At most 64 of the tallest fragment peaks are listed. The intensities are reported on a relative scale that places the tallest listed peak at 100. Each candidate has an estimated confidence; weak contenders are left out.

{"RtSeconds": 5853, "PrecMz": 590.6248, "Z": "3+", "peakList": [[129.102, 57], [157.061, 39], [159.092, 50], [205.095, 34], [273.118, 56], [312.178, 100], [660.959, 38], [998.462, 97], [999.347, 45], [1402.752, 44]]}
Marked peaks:
* 312.178 = y2
* 998.462 = y8
* 273.118 = b3
* 159.092 = Imm-W
Candidate peptides:
  NSAISWINNLETDHR	60%
  another sequence or form	40%
Precursor neutral mass: 1768.853 Da

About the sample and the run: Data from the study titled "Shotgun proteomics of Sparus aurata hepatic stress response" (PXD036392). Biological source: Sparus aurata. Conditions of this sample: material: liver; trial: overcrowding; time: 54 days. Peptides were produced with trypsin as the protease. The mass spectrometer used for acquisition was Q Exactive.